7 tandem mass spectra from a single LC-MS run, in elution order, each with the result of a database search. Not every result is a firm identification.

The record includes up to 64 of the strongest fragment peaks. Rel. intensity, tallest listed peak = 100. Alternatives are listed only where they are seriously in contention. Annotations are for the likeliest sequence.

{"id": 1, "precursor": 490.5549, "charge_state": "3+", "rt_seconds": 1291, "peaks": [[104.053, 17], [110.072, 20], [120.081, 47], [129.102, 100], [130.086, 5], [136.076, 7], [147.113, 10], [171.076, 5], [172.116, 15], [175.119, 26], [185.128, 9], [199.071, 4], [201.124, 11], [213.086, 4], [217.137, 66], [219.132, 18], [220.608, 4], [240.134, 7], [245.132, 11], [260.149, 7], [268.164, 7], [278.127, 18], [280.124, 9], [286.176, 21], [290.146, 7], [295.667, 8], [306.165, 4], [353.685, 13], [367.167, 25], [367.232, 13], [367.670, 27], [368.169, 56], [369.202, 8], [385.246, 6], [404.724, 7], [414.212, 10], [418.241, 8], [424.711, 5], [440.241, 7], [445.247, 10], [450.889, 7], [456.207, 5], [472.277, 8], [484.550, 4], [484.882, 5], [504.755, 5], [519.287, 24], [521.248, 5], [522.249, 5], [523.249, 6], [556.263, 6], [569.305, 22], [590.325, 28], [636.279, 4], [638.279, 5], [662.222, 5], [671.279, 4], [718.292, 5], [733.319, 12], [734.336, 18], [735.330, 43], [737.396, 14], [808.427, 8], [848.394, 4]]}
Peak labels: nothing assigned
Rank 1: none found

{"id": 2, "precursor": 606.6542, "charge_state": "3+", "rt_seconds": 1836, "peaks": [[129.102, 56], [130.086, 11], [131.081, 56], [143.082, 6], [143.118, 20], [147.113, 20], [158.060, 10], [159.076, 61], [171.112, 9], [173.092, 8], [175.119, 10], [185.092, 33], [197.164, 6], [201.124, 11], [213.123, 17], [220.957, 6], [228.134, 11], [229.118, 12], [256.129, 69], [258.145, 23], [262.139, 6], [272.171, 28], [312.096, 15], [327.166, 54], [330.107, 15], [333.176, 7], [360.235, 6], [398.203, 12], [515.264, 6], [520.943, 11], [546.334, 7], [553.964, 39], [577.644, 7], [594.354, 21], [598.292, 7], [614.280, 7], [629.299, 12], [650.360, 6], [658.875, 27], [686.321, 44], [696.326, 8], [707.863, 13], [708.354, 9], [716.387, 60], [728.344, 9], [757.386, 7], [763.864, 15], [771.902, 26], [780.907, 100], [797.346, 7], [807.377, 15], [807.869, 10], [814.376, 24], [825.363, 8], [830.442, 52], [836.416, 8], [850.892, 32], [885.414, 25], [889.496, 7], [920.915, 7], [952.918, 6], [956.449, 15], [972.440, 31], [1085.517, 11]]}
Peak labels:
m/z 147.113: y1
m/z 262.139: y2
m/z 333.176: y3
m/z 889.496: y8
m/z 594.354: y11++
m/z 658.875: y12++
m/z 716.387: y13++
m/z 780.907: y14++
m/z 520.943: y14+++
m/z 830.442: y15++
m/z 553.964: y15+++
m/z 577.644: y16+++
m/z 159.076: b2
m/z 258.145: b3
m/z 836.416: b16++
m/z 129.102: y1-H2O
m/z 130.086: y1-NH3
m/z 650.360: y12-NH3++
m/z 771.902: y14-H2O++
m/z 131.081: a2
Rank 1: SAVEDEGLKGK[Trimethyl]ISEADK
Probability: 80%
Could also be: something else 20%

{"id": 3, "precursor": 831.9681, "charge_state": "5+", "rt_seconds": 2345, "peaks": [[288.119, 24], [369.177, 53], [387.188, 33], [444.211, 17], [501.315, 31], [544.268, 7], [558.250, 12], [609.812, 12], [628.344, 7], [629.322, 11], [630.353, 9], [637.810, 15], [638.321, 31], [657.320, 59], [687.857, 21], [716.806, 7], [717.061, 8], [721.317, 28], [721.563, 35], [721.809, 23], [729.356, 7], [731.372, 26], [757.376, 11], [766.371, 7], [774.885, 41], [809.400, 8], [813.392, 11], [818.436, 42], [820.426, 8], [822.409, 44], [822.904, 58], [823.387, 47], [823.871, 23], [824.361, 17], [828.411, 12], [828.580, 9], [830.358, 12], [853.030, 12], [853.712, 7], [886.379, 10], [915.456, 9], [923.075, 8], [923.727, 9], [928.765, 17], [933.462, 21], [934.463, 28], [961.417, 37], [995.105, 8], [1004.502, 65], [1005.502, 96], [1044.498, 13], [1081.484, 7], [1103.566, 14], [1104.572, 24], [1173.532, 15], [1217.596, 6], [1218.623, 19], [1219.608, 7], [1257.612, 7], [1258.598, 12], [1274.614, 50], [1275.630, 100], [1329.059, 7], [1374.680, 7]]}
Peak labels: nothing assigned
Rank 1: not identified

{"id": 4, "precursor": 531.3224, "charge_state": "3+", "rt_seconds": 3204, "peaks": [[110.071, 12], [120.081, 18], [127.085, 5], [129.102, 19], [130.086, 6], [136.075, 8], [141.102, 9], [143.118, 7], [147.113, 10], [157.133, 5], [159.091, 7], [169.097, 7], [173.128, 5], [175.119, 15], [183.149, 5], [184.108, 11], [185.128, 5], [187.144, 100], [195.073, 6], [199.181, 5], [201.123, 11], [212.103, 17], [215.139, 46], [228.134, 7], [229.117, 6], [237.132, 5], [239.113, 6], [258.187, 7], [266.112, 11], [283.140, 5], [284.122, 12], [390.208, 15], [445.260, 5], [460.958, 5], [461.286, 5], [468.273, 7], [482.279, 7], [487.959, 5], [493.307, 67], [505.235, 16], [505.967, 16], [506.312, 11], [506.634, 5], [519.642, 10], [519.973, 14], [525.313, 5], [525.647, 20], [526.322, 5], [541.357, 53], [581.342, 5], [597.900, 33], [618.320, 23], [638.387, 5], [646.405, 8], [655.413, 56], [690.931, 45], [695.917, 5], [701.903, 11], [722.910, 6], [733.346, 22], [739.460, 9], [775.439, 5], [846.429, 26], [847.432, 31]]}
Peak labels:
m/z 175.119: y1
m/z 258.187: y4++
m/z 541.357: y9++
m/z 597.900: y10++
m/z 655.413: y11++
m/z 690.931: y12++
m/z 460.958: y12+++
m/z 739.460: y13++
m/z 493.307: y13+++
m/z 212.103: b2
m/z 283.140: b3
m/z 646.405: y11-H2O++
m/z 266.112: b3-NH3
m/z 184.108: a2
m/z 525.313: prec-H2O+++
m/z 525.647: prec-NH3+++
m/z 284.122: PAD internal
Rank 1: NPADLPKLVEGLK[Trimethyl]R
Probability: 65%
Could also be: NPADLPK[Trimethyl]LVEGLKR 20%; something else 15%
Positional isomers that this scan does not fully resolve.
Organism: Homo sapiens

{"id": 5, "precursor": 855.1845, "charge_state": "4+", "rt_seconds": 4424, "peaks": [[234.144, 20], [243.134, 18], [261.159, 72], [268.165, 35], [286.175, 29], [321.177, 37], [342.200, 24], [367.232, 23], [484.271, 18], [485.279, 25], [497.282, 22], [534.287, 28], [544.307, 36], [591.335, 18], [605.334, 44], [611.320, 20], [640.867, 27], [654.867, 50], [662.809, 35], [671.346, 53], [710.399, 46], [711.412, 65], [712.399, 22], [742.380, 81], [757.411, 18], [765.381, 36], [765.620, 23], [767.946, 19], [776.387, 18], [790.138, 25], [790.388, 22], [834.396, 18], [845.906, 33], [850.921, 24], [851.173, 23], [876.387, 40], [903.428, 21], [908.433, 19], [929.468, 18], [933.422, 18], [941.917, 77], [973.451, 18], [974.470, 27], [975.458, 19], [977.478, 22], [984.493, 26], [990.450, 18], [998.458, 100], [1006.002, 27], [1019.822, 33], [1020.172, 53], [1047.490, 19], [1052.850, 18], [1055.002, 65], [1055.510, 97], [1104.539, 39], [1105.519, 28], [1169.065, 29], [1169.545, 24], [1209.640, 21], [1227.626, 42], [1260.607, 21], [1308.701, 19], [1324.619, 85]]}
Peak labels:
m/z 234.144: y2
m/z 321.177: y3
m/z 534.287: y5
m/z 671.346: y6
m/z 742.380: y7
m/z 984.493: y9
m/z 1055.510: y19++
m/z 1169.545: y21++
m/z 903.428: y24+++
m/z 974.470: y26+++
m/z 1020.172: y27+++
m/z 790.138: y28++++
m/z 261.159: b2
m/z 497.282: b4
m/z 611.320: b5
m/z 710.399: b6
m/z 484.271: b8++
m/z 1209.640: b10
m/z 605.334: b10++
m/z 654.867: b11++
m/z 711.412: b12++
m/z 767.946: b13++
m/z 990.450: y18-NH3++
m/z 850.921: prec-NH3++++
m/z 243.134: EL internal
m/z 342.200: LEV internal
m/z 790.388: y28++++ iso1
m/z 851.173: prec-NH3++++ iso1
Rank 1: FLVHNVKELEVLLM[Oxidation]CN[Ammonia-loss]KSYCAEIAHNVSSK
Probability: 35%
Could also be: something else 65%

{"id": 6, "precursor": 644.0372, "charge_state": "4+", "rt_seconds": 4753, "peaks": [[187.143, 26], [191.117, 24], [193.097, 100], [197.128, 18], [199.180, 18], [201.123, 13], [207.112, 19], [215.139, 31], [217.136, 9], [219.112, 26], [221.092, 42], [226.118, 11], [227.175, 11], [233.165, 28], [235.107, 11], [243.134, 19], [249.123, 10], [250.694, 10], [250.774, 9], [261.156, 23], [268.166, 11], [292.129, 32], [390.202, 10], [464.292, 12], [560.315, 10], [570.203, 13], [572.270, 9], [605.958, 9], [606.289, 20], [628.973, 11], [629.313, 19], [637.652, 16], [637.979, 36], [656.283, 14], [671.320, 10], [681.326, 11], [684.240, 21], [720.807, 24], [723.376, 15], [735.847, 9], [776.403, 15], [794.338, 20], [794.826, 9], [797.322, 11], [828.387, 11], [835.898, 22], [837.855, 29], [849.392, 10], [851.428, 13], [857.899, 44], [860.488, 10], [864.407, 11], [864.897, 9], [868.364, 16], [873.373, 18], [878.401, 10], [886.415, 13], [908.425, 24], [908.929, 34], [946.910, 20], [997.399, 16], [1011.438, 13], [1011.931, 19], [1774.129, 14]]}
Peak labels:
m/z 261.156: y2
m/z 570.203: y4
m/z 684.240: y5
m/z 797.322: y6
m/z 868.364: y7
m/z 997.399: y8
m/z 656.283: y11++
m/z 720.807: y12++
m/z 794.338: y13++
m/z 837.855: y14++
m/z 873.373: y15++
m/z 946.910: y16++
m/z 1011.438: y17++
m/z 221.092: b2
m/z 292.129: b3
m/z 681.326: b6
m/z 828.387: b7
m/z 193.097: a2
m/z 390.202: FIE internal
m/z 1011.931: y17++ iso1
Rank 1: GYAFIEFASFEDAKEALNSC[Cysteinyl]NK
Probability: 85%
Could also be: something else 15%
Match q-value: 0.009
Organism: Homo sapiens

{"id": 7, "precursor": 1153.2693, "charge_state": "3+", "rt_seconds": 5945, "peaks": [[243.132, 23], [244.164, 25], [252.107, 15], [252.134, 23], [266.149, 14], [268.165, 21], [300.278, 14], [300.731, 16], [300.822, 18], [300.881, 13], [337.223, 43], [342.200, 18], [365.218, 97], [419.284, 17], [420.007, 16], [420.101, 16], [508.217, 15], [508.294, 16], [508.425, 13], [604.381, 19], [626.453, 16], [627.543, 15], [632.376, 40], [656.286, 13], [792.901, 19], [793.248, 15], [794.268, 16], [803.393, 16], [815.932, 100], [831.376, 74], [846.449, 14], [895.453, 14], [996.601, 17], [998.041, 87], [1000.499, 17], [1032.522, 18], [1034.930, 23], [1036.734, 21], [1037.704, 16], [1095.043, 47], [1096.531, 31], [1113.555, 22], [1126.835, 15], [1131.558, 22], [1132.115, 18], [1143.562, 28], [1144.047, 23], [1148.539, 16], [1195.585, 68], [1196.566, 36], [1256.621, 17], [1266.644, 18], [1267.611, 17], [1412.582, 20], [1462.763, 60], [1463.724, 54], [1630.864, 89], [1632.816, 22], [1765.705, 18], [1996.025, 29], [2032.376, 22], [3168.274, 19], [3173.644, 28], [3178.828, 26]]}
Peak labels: nothing assigned
Rank 1: unknown

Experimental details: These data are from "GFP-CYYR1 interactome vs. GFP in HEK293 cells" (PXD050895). Species of origin: Homo sapiens. Recorded for this sample: strain: HEK293; material: cell lysate; extract: GFP-Trap affinity pull-down. Protease for the digest: trypsin. How were the spectra acquired? On Q Exactive HF-X, using HCD.